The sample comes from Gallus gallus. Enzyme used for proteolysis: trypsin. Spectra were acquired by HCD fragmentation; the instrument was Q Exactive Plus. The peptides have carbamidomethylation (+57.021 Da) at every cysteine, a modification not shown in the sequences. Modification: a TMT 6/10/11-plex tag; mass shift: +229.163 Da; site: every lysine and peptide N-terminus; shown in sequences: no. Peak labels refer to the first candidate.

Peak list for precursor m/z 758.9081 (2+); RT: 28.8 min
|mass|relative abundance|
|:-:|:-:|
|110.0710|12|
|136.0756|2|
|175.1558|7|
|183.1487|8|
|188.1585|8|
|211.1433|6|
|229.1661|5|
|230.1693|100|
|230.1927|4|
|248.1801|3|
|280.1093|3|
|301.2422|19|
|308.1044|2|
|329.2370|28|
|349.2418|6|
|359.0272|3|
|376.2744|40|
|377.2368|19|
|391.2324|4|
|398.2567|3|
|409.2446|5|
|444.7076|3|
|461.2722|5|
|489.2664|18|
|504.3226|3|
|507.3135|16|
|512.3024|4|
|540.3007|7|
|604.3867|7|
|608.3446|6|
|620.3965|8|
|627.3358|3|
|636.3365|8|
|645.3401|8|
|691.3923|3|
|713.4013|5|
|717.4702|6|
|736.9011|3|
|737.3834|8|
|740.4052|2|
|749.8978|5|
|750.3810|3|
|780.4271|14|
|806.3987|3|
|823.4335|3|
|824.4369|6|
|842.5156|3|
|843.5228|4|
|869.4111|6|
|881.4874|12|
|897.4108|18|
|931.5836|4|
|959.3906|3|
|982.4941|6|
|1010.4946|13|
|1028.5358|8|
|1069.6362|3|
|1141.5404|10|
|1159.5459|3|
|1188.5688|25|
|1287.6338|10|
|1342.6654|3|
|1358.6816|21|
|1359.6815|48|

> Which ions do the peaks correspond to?
230.1693 -> whole tag; 280.1093 -> internal CF-CO; 301.2422 -> a1; 308.1044 -> internal CF; 329.2370 -> b1; 376.2744 -> y1; 461.2722 -> a2; 489.2664 -> b2; 507.3135 -> y2; 608.3446 -> a3; 620.3965 -> y3; 636.3365 -> b3; 737.3834 -> b4; 749.8978 -> precursor-H2O^2; 780.4271 -> y4; 869.4111 -> a5; 897.4108 -> b5; 982.4941 -> a6; 1010.4946 -> b6; 1028.5358 -> y6; 1141.5404 -> b7; 1188.5688 -> y7

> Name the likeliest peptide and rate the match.
VCFTCLMK - 99%

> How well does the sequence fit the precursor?
The m/z should be 758.9081 in theory, so the error is -0.1 ppm.